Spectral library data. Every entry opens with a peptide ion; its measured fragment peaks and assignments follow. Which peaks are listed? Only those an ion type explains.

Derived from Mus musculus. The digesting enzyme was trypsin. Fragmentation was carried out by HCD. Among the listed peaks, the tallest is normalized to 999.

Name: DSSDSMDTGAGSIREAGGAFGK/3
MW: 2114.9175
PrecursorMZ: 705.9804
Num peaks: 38
101.071 224 int GA-CO
102.056 75 E immonium
115.051 95 int GG
120.081 582 F immonium
129.066 108 int GA
129.102 999 y1-H2O+
130.087 493 y1-NH3+
147.113 437 y1+
175.071 919 a2+
185.056 443 b2-H2O+
186.124 353 y2-H2O+
187.108 80 y2-NH3+
191.085 74 int SM-CO
203.067 696 b2+
204.135 820 y2+
219.080 111 int SM
258.109 55 int EAG
258.145 326 int GSI
272.088 433 b3-H2O+
290.098 280 b3+
334.108 214 int DSM
351.203 481 y3+
387.115 73 b4-H2O+
405.208 51 y4-NH3+
446.737 56 y9++
449.136 73 int DSMD
474.149 66 b5-H2O+
536.281 59 y6+
575.305 106 y12++
639.333 346 y14++
689.856 484 y15++
738.368 61 y16-H2O++
747.370 580 y16++
812.890 203 y17++
856.405 324 y18++
913.919 116 y19++
1149.594 252 y12+
1277.655 99 y14+
Reliability: high

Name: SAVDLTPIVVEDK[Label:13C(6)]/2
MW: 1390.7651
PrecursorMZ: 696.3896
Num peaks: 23
131.082 993 a2+
135.123 208 y1-H2O+
136.106 114 y1-NH3+
153.133 206 y1+
159.077 999 b2+
183.149 199 int PI-CO
185.165 129 int IV-CO
199.144 107 int VV
201.124 117 int DL-CO
211.144 406 int PI
213.160 352 int IV
215.140 114 int LT
229.118 109 int DL
258.145 177 b3+
310.212 648 int PIV
373.171 144 b4+
379.192 146 y3-H2O+
397.205 165 y3+
411.259 154 int TPIV
496.272 440 y4+
595.340 355 y5+
805.473 794 y7+
906.517 231 y8+
Reliability: high